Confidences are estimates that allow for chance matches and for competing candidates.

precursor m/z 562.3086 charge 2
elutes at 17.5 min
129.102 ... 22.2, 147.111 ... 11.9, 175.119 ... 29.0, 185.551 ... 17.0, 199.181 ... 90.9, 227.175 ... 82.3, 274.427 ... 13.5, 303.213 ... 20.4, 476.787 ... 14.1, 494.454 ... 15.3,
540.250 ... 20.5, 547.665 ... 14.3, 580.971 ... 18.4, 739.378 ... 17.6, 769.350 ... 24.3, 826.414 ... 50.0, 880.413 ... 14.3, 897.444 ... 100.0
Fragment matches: 147.111 [y_1] | 303.213 [y_2] | 739.378 [y_6] | 826.414 [y_7] | 897.444 [y_8] | 227.175 [b_2] | 129.102 [y_1-H2O] | 880.413 [y_8-NH3] | 199.181 [a_2]
Candidates: {"ILASASYDRK": 0.99}
Modified residues: none | Chemical formula: C49H82N14O16 | Precursor error: -0.6 ppm | Matched intensity: 71% | Cleavages seen: 5 of 9 | Species: Dictyostelium discoideum | Precursor neutral mass: 1122.603 Da

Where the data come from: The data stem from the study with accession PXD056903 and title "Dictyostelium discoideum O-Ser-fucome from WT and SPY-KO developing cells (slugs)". The origin of the sample is Dictyostelium discoideum. Recorded for this sample: strain: AX3; genotype: wild type; treatment: immunoprecipitation with anti-O-Ser-fucose antibody; extract: anti-FOS immunoprecipitate. For digestion, trypsin was used. Instrument: Q Exactive Plus; fragmentation: HCD.